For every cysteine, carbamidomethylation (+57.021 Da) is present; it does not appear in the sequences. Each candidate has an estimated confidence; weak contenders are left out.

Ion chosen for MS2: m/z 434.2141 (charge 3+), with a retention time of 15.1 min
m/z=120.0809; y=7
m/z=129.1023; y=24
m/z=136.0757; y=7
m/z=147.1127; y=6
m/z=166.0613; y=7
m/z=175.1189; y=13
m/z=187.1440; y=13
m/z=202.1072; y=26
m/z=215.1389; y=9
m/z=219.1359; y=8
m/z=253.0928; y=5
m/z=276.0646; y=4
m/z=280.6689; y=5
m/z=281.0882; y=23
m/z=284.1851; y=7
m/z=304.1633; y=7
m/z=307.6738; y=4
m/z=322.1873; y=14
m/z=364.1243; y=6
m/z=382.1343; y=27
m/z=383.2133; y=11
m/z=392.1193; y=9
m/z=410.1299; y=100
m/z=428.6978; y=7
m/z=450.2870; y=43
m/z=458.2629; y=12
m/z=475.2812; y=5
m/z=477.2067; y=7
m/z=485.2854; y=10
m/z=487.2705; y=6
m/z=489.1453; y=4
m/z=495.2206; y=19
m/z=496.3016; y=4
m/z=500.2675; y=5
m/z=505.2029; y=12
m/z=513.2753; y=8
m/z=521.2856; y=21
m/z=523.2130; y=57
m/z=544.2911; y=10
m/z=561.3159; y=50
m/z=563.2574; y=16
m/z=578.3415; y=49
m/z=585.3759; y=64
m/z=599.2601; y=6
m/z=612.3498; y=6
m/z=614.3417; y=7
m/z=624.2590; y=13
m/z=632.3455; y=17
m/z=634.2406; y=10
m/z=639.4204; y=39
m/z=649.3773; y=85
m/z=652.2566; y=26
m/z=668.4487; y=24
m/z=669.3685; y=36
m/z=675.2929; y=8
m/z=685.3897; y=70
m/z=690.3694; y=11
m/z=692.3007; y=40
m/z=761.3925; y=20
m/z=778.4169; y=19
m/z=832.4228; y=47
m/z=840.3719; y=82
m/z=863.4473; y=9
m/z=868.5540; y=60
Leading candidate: [Formyl]-HDELEAQFRK
Conf.: 85%
Monoisotopic mass: 1299.6208 Da
Error: -0.2 ppm
Protein: Uncharacterized protein (CHLRE_09g416350v5, A8J513)
Organism: Chlamydomonas reinhardtii
Explained peaks:
m/z=120.0809; y=7; ann=immonium F
m/z=129.1023; y=24; ann=y1-H2O
m/z=136.0757; y=7; ann=unassigned
m/z=147.1127; y=6; ann=y1
m/z=166.0613; y=7; ann=b1
m/z=175.1189; y=13; ann=unassigned
m/z=187.1440; y=13; ann=unassigned
m/z=202.1072; y=26; ann=unassigned
m/z=215.1389; y=9; ann=unassigned
m/z=219.1359; y=8; ann=unassigned
m/z=253.0928; y=5; ann=a2
m/z=276.0646; y=4; ann=unassigned
m/z=280.6689; y=5; ann=unassigned
m/z=281.0882; y=23; ann=b2
m/z=284.1851; y=7; ann=unassigned
m/z=304.1633; y=7; ann=unassigned
m/z=307.6738; y=4; ann=unassigned
m/z=322.1873; y=14; ann=unassigned
m/z=364.1243; y=6; ann=unassigned
m/z=382.1343; y=27; ann=a3
m/z=383.2133; y=11; ann=unassigned
m/z=392.1193; y=9; ann=b3-H2O
m/z=410.1299; y=100; ann=b3
m/z=428.6978; y=7; ann=unassigned
m/z=450.2870; y=43; ann=y3
m/z=458.2629; y=12; ann=unassigned
m/z=475.2812; y=5; ann=unassigned
m/z=477.2067; y=7; ann=unassigned
m/z=485.2854; y=10; ann=unassigned
m/z=487.2705; y=6; ann=unassigned
m/z=489.1453; y=4; ann=unassigned
m/z=495.2206; y=19; ann=a4
m/z=496.3016; y=4; ann=unassigned
m/z=500.2675; y=5; ann=unassigned
m/z=505.2029; y=12; ann=b4-H2O
m/z=513.2753; y=8; ann=unassigned
m/z=521.2856; y=21; ann=unassigned
m/z=523.2130; y=57; ann=b4
m/z=544.2911; y=10; ann=unassigned
m/z=561.3159; y=50; ann=y4-NH3
m/z=563.2574; y=16; ann=unassigned
m/z=578.3415; y=49; ann=y4
m/z=585.3759; y=64; ann=unassigned
m/z=599.2601; y=6; ann=unassigned
m/z=612.3498; y=6; ann=unassigned
m/z=614.3417; y=7; ann=unassigned
m/z=624.2590; y=13; ann=a5
m/z=632.3455; y=17; ann=y5-NH3
m/z=634.2406; y=10; ann=b5-H2O
m/z=639.4204; y=39; ann=unassigned
m/z=649.3773; y=85; ann=y5
m/z=652.2566; y=26; ann=b5
m/z=668.4487; y=24; ann=unassigned
m/z=669.3685; y=36; ann=unassigned
m/z=675.2929; y=8; ann=unassigned
m/z=685.3897; y=70; ann=unassigned
m/z=690.3694; y=11; ann=unassigned
m/z=692.3007; y=40; ann=unassigned
m/z=761.3925; y=20; ann=y6-NH3
m/z=778.4169; y=19; ann=y6
m/z=832.4228; y=47; ann=unassigned
m/z=840.3719; y=82; ann=unassigned
m/z=863.4473; y=9; ann=unassigned
m/z=868.5540; y=60; ann=unassigned

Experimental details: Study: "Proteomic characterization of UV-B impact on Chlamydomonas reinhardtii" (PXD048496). The sample material stems from Chlamydomonas reinhardtii. Experimental condition: material: cells, membrane-enriched pellet; treatment: control (UV-B blocked); time: 16 h; medium: High Salt Medium. Proteins were digested with trypsin. Spectra from Q Exactive HF.